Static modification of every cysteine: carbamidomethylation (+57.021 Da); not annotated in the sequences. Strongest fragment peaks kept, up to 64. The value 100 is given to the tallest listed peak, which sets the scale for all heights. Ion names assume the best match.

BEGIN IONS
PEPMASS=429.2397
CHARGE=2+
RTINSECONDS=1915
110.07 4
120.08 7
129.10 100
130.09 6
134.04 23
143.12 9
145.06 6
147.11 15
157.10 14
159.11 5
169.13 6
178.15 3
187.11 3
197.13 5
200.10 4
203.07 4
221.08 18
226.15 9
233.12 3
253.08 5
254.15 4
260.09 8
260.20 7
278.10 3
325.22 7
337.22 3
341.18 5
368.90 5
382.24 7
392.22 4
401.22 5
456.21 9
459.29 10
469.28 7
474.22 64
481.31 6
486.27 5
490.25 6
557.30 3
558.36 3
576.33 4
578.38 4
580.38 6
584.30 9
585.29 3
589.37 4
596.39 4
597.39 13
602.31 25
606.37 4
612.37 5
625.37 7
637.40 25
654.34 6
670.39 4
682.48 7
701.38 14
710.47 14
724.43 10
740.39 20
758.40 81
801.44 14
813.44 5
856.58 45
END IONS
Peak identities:
y1 +D 134.04
y2 +S 221.08
y3 +G 278.10
y5 +PV 474.22
y6 +K 602.31
y7 +V 701.38
y8 +G 758.40
b2 +VG 157.10
b5 +VKP 481.31
b6 +V 580.38
b7 +G 637.40
b8 +S 724.43
y2-H2O 203.07
y3-H2O 260.09
y5-H2O 456.21
y6-H2O 584.30
y6-NH3 585.29
y8-H2O 740.39
a2 129.10
internal GS 145.06
internal PV-CO 169.13
internal PV 197.13
internal KP 226.15
internal PVG 254.15
internal VKP 325.22
internal PVGS 341.18
internal GVKP 382.24
Candidate sequences:
* VGVKPVGSD: 99%
Formula: C37H64N10O13
Precursor mass error: -0.7 ppm
Explained intensity: 65%
Bond coverage: 8 of 8
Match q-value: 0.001
Source protein: Thioredoxin-like protein 1 (TXNL1, O43396)
Position in protein: 2-10
Neutral mass: 856.465 Da
Order not fixed by the main ion series: none

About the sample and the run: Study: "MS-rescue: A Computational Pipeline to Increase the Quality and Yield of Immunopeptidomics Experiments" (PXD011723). The sample is from Homo sapiens. Recorded for this sample: strain: Jurkat; material: cells; health: T-cell acute lymphoblastic leukemia; treatment: lysis with sodium deoxycholate; dose: 0.25% (w/v); extract: HLA class I immunoprecipitation (W6/32); fraction: pooled even fractions. The peptides were measured without protease digestion. The instrument in this experiment was Orbitrap Fusion Lumos.